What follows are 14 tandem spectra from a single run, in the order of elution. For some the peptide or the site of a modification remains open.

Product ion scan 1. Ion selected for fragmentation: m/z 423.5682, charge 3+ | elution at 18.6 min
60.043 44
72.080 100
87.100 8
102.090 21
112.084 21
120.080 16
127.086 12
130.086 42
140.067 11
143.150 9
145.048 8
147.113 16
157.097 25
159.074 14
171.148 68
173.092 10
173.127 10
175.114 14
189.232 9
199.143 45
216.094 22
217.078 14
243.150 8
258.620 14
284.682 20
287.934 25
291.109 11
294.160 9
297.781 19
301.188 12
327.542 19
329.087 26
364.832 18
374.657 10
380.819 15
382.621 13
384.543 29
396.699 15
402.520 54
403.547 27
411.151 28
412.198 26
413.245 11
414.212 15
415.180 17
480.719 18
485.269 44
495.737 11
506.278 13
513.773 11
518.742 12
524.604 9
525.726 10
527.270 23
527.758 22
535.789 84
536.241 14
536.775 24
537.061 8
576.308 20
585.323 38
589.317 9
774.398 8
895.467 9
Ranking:
- VVTVSSEVHRR, probability 35%
Fragment annotation: 72.080: Imm-V, 171.148: a2, 199.143: b2, 485.269: y8^2, 527.270: y9-17^2, 535.789: y9^2, 576.308: y10-18^2, 585.323: y10^2

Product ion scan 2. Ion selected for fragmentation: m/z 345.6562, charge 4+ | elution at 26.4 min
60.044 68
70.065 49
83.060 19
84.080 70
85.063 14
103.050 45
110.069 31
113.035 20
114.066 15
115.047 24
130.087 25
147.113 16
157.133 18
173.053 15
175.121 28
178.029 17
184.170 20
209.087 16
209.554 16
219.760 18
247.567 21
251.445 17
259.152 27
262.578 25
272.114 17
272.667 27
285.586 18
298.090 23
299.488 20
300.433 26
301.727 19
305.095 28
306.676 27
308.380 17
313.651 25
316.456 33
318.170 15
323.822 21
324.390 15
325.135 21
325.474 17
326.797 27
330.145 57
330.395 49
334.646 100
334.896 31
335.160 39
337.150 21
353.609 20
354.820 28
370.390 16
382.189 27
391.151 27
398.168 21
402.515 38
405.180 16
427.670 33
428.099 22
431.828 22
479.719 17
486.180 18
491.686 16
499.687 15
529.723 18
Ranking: no confident match

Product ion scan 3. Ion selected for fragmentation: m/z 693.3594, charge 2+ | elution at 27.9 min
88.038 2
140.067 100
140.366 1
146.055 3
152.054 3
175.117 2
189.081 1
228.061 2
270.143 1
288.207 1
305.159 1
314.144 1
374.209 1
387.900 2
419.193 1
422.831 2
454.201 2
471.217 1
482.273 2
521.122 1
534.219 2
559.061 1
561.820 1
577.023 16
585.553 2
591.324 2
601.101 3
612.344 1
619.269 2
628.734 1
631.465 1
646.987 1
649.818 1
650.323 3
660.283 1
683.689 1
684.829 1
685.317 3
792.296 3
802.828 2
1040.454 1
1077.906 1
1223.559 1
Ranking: none found

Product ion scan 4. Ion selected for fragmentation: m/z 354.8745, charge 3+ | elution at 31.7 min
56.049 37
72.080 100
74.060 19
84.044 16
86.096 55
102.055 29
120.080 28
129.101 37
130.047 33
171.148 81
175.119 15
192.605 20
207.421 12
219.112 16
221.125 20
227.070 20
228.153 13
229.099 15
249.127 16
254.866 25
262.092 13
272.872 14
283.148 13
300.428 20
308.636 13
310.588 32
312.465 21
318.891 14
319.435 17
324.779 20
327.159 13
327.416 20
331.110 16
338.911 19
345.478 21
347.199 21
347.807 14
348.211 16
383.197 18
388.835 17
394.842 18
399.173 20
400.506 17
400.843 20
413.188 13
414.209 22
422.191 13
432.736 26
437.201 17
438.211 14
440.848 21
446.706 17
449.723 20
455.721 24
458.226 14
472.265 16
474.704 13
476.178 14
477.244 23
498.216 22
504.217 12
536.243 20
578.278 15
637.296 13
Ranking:
- VVVKEDAFR, probability 35%
Fragment annotation: 72.080: Imm-V, 84.044: Imm-E-18, 102.055: Imm-E, 120.080: Imm-F, 171.148: a2, 175.119: y1, 383.197: y6^2, 432.736: y7^2, 637.296: y5

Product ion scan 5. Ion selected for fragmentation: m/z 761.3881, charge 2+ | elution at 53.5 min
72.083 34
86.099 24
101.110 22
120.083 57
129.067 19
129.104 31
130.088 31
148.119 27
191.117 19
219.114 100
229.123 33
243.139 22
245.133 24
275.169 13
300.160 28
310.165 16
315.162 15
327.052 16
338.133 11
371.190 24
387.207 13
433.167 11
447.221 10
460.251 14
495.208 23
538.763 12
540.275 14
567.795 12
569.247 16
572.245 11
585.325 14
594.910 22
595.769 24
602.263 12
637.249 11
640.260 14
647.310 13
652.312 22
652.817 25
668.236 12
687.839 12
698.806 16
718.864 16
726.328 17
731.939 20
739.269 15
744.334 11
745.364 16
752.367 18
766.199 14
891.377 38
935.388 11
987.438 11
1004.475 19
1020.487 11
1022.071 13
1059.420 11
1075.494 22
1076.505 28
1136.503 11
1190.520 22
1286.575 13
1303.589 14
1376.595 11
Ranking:
- FALDALEDKDEQK, probability 90%
Molecular formula: C66H104N16O25; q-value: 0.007; Taxon: Haloferax mediterranei
Fragment annotation: 86.099: Imm-L/I, 120.083: Imm-F, 130.088: y1-17, 191.117: a2, 219.114: b2, 275.169: y2, 371.190: internal ALDA, 447.221: b4, 595.769: y10^2, 652.312: y11^2, 652.817: y11^2 iso1, 687.839: y12^2, 744.334: y6-18, 752.367: parent-18^2, 987.438: y8-17, 1004.475: y8

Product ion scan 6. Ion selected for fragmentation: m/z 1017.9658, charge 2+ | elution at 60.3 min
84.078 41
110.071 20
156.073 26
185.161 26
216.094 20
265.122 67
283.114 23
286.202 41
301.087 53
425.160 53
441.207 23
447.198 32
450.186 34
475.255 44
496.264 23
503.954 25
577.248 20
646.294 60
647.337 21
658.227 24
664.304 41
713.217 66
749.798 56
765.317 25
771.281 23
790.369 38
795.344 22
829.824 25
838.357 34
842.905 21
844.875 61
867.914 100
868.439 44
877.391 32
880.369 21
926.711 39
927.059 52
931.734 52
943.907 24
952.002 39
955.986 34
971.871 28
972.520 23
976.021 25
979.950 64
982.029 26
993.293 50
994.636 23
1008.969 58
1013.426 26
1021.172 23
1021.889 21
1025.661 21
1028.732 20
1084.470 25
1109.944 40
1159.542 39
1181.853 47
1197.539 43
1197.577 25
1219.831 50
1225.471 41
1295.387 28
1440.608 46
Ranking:
- WDHGVGWLAHPDETMQR, probability 90%
Molecular formula: C90H127N27O26S; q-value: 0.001
Fragment annotation: 110.071: Imm-H, 577.248: b5-18, 646.294: y5-18, 664.304: y5, 790.369: y14-17^2, 838.357: b7, 1008.969: parent-18^2, 1013.426: y8, 1084.470: y9, 1159.542: b10, 1197.577: y10

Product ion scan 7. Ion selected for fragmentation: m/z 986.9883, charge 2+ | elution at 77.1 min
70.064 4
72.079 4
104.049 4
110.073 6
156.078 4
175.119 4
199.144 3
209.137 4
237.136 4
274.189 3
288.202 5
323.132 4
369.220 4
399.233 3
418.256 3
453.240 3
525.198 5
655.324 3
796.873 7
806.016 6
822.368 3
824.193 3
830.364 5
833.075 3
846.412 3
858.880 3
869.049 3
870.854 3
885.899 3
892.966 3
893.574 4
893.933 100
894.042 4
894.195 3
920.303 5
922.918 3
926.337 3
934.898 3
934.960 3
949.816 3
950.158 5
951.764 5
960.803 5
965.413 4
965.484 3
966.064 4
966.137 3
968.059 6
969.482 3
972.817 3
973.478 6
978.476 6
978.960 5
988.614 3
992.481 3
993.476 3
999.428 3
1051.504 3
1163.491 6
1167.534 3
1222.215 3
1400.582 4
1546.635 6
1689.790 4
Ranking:
- SVPPWQEVGFYHEELR, probability 90%
Molecular formula: C92H129N23O26; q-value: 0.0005
Fragment annotation: 70.064: Imm-P, 72.079: Imm-V, 110.073: Imm-H, 175.119: y1, 288.202: y2, 399.233: y3-18, 796.873: y12^2, 846.412: y6, 893.933: y14^2, 934.960: y15-17^2, 978.476: parent-17^2, 993.476: y7, 1689.790: y13

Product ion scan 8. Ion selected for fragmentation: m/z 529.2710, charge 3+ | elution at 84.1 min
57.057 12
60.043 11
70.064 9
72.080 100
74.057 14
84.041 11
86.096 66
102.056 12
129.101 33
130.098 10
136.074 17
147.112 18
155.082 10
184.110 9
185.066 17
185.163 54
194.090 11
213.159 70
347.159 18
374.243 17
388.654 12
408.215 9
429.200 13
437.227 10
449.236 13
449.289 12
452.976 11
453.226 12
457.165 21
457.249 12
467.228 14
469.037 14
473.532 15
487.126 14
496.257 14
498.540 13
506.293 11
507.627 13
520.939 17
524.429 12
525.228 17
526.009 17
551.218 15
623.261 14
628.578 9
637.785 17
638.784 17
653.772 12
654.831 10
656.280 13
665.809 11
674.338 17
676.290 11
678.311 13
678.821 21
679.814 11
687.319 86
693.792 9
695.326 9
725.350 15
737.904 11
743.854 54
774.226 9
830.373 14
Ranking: none found

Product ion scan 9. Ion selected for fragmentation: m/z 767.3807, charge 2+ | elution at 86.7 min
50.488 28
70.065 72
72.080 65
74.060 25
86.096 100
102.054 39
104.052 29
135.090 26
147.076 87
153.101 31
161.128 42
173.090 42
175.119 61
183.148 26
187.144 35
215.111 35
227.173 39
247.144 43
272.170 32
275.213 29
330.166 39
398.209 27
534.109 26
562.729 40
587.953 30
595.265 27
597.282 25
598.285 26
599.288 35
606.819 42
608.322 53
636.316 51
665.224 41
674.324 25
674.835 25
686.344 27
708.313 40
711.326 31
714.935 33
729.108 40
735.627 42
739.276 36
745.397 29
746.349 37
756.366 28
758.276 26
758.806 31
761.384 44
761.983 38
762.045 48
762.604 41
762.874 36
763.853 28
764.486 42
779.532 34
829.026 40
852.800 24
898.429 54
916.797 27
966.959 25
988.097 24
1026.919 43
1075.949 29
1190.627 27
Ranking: no peptide assigned

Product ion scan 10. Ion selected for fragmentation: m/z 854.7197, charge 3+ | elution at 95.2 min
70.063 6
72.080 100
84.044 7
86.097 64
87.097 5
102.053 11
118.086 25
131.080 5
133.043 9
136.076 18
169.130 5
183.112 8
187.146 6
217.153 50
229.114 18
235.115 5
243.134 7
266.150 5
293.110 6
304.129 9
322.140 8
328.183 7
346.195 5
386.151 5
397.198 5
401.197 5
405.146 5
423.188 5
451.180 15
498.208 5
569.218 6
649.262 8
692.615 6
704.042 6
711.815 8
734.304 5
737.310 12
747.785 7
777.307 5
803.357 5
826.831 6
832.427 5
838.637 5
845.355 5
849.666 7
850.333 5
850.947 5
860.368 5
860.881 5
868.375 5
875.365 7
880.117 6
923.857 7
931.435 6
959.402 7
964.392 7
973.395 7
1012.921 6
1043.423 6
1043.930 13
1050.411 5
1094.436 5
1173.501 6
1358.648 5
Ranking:
- GTYEYYC[Carbamidomethyl]IPHEMNGMVGTIEVV, probability 90%
Molecular formula: C113H168N26O36S3; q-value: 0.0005; Taxon: Haloferax mediterranei
Fragment annotation: 70.063: Imm-P, 72.080: Imm-V, 84.044: Imm-E-18, 86.097: Imm-L/I, 102.053: Imm-E, 118.086: y1, 131.080: a2, 133.043: Imm-C(cam), 136.076: Imm-Y, 217.153: y2, 243.134: internal IE, 293.110: internal YE, 304.129: b3-18, 322.140: b3, 328.183: y3-18, 346.195: y3, 423.188: a4, 451.180: b4, 777.307: b6, 923.857: b15^2, 964.392: b16-18^2, 973.395: b16^2, 1043.423: b18-18^2, 1043.930: b18-17^2, 1050.411: b8, 1173.501: b20^2

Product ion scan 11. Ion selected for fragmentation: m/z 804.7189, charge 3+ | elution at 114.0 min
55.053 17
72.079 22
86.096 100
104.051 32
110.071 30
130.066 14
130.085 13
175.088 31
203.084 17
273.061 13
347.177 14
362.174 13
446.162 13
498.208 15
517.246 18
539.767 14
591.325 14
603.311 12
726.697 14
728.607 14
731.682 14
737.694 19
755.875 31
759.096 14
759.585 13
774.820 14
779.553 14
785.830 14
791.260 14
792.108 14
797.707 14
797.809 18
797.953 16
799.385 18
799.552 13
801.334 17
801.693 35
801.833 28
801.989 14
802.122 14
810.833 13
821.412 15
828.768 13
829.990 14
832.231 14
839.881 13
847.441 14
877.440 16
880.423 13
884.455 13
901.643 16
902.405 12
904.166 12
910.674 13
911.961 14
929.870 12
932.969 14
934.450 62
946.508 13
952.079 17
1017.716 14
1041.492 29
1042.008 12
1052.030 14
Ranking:
- MAQDVDLESLVDAIHEVADEGR, probability 60%
Fragment annotation: 72.079: Imm-V, 86.096: Imm-L/I, 104.051: Imm-M, 110.071: Imm-H, 175.088: a2, 203.084: b2, 446.162: b4, 539.767: y10-18^2, 755.875: y14^2, 934.450: y17^2, 1041.492: y19^2

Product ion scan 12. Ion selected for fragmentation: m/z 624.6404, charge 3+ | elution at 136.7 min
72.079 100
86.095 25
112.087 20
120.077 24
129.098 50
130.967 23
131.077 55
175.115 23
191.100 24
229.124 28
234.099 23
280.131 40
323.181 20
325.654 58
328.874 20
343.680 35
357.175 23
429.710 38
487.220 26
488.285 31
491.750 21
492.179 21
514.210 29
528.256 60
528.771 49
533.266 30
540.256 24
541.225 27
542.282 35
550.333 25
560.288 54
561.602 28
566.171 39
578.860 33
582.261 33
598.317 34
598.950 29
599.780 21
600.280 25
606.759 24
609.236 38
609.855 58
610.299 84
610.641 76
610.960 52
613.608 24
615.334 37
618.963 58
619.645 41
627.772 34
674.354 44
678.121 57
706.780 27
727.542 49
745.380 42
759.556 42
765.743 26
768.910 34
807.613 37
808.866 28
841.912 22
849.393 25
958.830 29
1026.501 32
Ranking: not identified

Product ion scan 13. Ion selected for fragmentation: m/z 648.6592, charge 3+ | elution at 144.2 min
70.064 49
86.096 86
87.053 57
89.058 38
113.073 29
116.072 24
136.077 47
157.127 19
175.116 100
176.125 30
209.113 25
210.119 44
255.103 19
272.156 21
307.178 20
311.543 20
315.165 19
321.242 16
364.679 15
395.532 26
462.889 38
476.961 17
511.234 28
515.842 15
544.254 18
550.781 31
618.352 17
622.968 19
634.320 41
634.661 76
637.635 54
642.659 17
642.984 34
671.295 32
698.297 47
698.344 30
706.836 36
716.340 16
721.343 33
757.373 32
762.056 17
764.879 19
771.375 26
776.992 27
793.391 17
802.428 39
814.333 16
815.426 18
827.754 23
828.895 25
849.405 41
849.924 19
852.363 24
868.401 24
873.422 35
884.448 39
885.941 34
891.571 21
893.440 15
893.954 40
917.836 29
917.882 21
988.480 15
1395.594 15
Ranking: unassigned

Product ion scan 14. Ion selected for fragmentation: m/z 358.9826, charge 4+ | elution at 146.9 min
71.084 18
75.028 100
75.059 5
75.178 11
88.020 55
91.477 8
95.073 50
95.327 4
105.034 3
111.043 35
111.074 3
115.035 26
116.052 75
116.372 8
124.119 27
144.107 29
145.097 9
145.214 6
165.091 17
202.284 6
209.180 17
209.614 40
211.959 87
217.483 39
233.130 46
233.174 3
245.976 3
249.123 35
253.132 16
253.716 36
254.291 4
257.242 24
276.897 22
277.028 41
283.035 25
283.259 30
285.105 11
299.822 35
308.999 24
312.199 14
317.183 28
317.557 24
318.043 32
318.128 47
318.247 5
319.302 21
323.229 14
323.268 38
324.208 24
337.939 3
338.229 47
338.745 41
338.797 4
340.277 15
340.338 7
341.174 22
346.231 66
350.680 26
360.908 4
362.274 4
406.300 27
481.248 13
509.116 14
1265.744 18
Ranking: unassigned

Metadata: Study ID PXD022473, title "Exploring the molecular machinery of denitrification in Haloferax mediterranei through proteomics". The sample derives from Haloferax mediterranei ATCC 33500. Sample conditions: strain: R-4 (ATCC 33500); material: membrane fraction (detergent micelles); genotype: wild type; treatment: anaerobic with 50 mM nitrate (denitrifying); time: 6 days anaerobic incubation; medium: 20% salt water with 0.5% yeast extract; extract: Triton X-100 solubilised membrane proteins; method: reversed-phase peptide LC, positive ESI QTOF, Auto MS/MS. The proteins were cleaved with trypsin. Dissociation method: CID.